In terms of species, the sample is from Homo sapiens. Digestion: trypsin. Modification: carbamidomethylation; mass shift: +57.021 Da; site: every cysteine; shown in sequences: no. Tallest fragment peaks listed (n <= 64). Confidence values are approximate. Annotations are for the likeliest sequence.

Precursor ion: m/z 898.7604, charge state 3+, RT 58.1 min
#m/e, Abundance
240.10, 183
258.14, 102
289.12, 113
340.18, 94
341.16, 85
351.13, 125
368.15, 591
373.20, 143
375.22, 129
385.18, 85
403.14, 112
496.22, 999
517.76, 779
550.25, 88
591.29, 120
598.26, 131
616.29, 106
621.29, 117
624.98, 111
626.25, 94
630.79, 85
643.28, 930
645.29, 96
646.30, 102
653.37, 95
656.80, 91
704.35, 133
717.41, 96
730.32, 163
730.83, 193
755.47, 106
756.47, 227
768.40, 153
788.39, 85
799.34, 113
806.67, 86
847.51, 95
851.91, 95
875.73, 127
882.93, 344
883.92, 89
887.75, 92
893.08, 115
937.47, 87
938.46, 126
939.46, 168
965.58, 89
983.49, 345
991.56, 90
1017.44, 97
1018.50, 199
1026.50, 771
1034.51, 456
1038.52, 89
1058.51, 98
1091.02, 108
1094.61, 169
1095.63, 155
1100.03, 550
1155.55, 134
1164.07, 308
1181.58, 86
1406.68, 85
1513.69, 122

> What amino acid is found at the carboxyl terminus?
Lysine, symbol K.

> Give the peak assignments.
375.22 -> y3; 937.47 -> y9; 1034.51 -> y10; 517.76 -> y10^2; 1181.58 -> y11; 591.29 -> y11^2; 1406.68 -> y13; 882.93 -> y16^2; 939.46 -> y17^2; 1026.50 -> y19^2; 1100.03 -> y20^2; 1164.07 -> y21^2; 240.10 -> b2; 368.15 -> b3; 496.22 -> b4; 643.28 -> b5; 730.32 -> b6; 1513.69 -> b13; 704.35 -> y6-18; 1091.02 -> y20-18^2; 1155.55 -> y21-17^2; 351.13 -> b3-17; 626.25 -> b5-17; 799.34 -> b7-18; 893.08 -> parent-17^3; 385.18 -> int(QQQ)

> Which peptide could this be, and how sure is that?
(pyro)-QQQQFSSLDDKPQFPGASAEFIDK
Probability correct: 99%

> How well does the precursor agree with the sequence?
Calc. m/z 898.7609, error -0.6 ppm.

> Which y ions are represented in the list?
y3, y9, y10, y11, y13, y16, y17, y19, y20 and y21.

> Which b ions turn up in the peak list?
b2, b3, b4, b5, b6 and b13.